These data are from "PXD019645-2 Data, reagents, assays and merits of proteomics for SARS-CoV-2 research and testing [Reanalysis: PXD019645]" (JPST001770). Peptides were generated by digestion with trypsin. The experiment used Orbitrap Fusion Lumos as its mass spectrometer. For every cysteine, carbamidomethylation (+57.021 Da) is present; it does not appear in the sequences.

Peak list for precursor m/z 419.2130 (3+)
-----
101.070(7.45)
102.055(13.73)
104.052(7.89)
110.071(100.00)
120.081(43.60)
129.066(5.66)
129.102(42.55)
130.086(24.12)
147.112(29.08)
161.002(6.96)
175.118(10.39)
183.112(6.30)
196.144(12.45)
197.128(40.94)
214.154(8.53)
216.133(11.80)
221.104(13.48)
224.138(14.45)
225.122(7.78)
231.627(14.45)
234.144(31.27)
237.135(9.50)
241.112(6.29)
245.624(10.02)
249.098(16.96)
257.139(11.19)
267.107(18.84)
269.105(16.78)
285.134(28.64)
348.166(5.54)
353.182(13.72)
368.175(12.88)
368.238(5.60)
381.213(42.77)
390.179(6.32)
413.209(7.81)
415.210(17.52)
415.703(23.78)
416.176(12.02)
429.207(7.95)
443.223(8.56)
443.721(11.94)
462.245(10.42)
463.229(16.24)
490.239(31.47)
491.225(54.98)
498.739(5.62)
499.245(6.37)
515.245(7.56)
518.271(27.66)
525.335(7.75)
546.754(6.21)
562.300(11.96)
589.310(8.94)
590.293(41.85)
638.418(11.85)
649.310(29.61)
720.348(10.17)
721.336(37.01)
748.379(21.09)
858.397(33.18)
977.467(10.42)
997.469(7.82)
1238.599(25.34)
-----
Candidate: QLEHVMHFSK
Reliability: very high
Next best: none
Modified residues: none; Chemical formula: C56H86N16O15S; Theoretical neutral mass: 1254.6179 Da; Mass error: -0.6 ppm; Backbone bonds with an ion: 7 of 9; Neutral mass: 1254.617 Da; Order taken from the database: Q1-E3
Fragment annotation: 101.070 = a1, 102.055 = imm(E), 104.052 = imm(M), 110.071 = imm(H), 120.081 = imm(F), 129.102 = y1-H2O, 130.086 = y1-NH3, 147.112 = y1, 214.154 = a2, 216.133 = y2-H2O, 224.138 = b2-H2O, 225.122 = b2-NH3, 234.144 = y2, 237.135 = internal-HV, 241.112 = internal-MH-CO, 245.624 = b4-H2O^2, 249.098 = internal-EH-H2O, 257.139 = internal-HF-CO, 267.107 = internal-EH, 269.105 = internal-MH, 285.134 = internal-HF, 353.182 = b3-H2O, 368.175 = internal-HVM, 381.213 = y3, 413.209 = precursor-H2O^3, 416.176 = internal-MHF, 429.207 = b7-H2O^2, 443.223 = y7^2, 490.239 = b4-H2O, 491.225 = b4-NH3, 498.739 = y8-H2O^2, 499.245 = y8-H2O^2+i, 515.245 = internal-VMHF, 518.271 = y4, 546.754 = b9-NH3^2, 589.310 = b5-H2O, 590.293 = b5-NH3, 649.310 = y5, 720.348 = b6-H2O, 721.336 = b6-NH3, 748.379 = y6, 858.397 = b7-NH3